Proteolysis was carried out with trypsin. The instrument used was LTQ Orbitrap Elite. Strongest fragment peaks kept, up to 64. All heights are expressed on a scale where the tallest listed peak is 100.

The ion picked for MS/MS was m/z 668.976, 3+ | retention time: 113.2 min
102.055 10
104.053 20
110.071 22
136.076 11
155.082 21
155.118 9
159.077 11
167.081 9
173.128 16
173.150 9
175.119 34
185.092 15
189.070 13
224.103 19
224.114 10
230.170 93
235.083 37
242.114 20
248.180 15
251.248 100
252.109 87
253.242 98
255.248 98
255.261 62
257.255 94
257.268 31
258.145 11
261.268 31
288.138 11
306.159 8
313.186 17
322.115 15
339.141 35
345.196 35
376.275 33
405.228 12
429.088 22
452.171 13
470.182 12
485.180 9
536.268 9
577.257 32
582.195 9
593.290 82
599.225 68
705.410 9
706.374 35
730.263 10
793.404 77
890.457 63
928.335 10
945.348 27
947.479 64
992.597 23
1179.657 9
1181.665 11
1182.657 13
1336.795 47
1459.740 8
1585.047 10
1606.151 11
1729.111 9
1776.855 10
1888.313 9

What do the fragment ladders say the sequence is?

The neutral mass is 2003.906 Da for the 3+ precursor at m/z 668.976.

Starting from water plus a proton (19.018), the y series reads from the C-terminus:
y1 175.119: +156.101 = R
y2 306.159: +131.040 = M
y3 405.228: +99.069 = V
y4 536.268: +131.040 = M
y5 593.290: +57.022 = G
y6 706.374: +113.084 = L/I
y7 793.404: +87.030 = S
y8 890.457: +97.053 = P
y9 947.479: +57.022 = G
Difference between MH+ and the last y ion: 1057.43 = a gap that this step does not resolve

Beginning at a proton (1.007), read the b ions from the N-terminus:
b2 252.109: +251.102 = a gap (could be H + N, in either order)
b3 339.141: +87.032 = S
b4 470.182: +131.041 = M
b5 599.225: +129.043 = E
b6 730.263: +131.038 = M
b? 945.348: +215.085 = a gap (could be N + T, or Q + S, in either order)

Joining the ladders at b 945.348 and y 947.479: 113.09 = L/I

From these steps alone: (251.102 Da)SMEM(215.085 Da)LGPSLGMVMR. Any L could be I.

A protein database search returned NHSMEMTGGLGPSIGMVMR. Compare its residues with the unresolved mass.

NH weighs 251.102, for the gap of 251.102.
TGG weighs 215.091, for the gap of 215.085.
Whole peptide: calculated 2003.905 Da, measured 2003.906.

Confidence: very high, 99%
Matched peaks:
175.119: y_1
306.159: y_2
405.228: y_3
536.268: y_4
593.290: y_5
706.374: y_6
793.404: y_7
890.457: y_8
947.479: y_9
252.109: b_2
339.141: b_3
470.182: b_4
599.225: b_5
730.263: b_6
945.348: b_9
235.083: b_2-NH3
322.115: b_3-NH3
452.171: b_4-H2O
582.195: b_5-NH3
928.335: b_9-NH3
224.114: a_2
155.082: internal GP
159.077: internal TG
167.081: internal PS-H2O
185.092: internal PS
189.070: internal GM
224.103: internal GPS-H2O
242.114: internal GPS
258.145: internal SIG
288.138: internal GMV
485.180: internal HSME
102.055: imm. E
104.053: imm. M
110.071: imm. H